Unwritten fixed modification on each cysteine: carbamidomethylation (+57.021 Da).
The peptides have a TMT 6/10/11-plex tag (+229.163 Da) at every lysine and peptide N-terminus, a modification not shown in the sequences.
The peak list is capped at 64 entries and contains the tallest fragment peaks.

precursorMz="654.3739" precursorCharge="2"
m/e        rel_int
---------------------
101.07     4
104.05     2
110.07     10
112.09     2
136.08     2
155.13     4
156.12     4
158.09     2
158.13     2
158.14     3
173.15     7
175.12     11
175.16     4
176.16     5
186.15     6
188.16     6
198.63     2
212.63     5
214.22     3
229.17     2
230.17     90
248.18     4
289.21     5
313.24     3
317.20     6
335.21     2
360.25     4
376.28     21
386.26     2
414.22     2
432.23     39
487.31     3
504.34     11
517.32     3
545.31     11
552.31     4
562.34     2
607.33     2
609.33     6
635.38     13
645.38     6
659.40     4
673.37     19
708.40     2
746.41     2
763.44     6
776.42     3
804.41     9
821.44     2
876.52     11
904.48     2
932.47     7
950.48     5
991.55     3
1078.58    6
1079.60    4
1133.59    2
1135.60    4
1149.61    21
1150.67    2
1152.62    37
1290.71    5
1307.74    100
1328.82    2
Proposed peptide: SDLQMQK [99%]
Formula: C50[13C]8H100N12[15N]2O17S | Calculated monoisotopic mass: 1306.7321 Da | Matched intensity: 65% | Backbone bonds with an ion: 6 of 6 | Protein: Probable rRNA-processing protein EBP2 (EBNA1BP2, Q99848) | Protein positions: 143-149 | Order taken from the database: none
Marked peaks:
- imm(Q), 101.07
- imm(M), 104.05
- intact tag, 230.17
- a1, 289.21
- b1, 317.20
- y1, 376.28
- b2-18, 414.22
- b2, 432.23
- y2-17, 487.31
- y2, 504.34
- a3, 517.32
- b3, 545.31
- y3, 635.38
- a4, 645.38
- b4, 673.37
- y4-17, 746.41
- y4, 763.44
- a5, 776.42
- b5, 804.41
- y5, 876.52
- a6, 904.48
- b6, 932.47
- y6, 991.55
- p, 1307.74

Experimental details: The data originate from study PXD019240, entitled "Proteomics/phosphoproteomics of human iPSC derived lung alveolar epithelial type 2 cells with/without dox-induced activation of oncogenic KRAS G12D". The origin of the sample is Homo sapiens. The sample: strain: iPSC line with NKX2-1 GFP and SFTPC tdTomato reporters; material: iPSC-derived alveolar epithelial type 2 cells; genotype: doxycycline-inducible KRAS G12D in AAVS1; extract: whole proteome; tmt mix: doxycycline vs vehicle. Proteins were cut into peptides with trypsin. Acquisition instrument: Q Exactive HF-X. Processing: isotope clusters collapsed and converted to charge 1; other peaks left as measured.